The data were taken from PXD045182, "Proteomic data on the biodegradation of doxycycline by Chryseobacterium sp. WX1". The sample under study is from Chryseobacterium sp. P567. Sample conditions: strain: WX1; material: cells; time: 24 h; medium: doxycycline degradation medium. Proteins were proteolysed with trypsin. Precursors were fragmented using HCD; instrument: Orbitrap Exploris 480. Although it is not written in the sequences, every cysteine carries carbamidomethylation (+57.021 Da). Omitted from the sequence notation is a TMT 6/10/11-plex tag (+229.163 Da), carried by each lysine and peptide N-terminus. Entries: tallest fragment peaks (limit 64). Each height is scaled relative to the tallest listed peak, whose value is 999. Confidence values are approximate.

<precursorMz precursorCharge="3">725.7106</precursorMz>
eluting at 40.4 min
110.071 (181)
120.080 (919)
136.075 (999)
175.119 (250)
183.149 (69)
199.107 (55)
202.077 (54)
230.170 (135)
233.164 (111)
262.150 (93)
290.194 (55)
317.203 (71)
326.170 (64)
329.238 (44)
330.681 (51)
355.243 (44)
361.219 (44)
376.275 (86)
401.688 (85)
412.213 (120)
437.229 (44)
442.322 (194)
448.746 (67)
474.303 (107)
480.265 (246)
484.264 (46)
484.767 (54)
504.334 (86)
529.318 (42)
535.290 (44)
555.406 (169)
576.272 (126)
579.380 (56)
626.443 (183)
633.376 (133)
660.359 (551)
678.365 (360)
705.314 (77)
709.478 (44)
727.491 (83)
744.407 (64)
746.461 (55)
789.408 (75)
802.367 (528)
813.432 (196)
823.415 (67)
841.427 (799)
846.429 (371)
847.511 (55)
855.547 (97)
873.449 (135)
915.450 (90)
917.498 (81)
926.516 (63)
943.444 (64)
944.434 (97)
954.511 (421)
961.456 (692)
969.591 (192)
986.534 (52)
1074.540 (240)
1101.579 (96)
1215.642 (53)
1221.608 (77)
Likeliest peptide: SYPTYLFLN(+0.98)GEGELVSR 99%
PTMs: deamidation on N9 | Calculated monoisotopic mass: 2174.1098 Da | Precursor mass error: +0.1 ppm | Intensity explained: 60% | Bond coverage: 13 of 16 | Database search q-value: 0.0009 | Measured neutral mass: 2174.110 Da
Fragment ions: 120.080 [Imm-F], 136.075 [Imm-Y], 175.119 [y1], 199.107 [int PT], 230.170 [cleaved tag], 262.150 [y2], 317.203 [b1], 361.219 [y3], 474.303 [y4], 480.265 [b2], 678.365 [b4], 789.408 [y7], 813.432 [a5], 823.415 [b5-H2O], 841.427 [b5], 846.429 [y8], 926.516 [a6], 943.444 [y9-H2O], 944.434 [y9-NH3], 954.511 [b6], 961.456 [y9], 1074.540 [y10], 1101.579 [b7], 1221.608 [y11]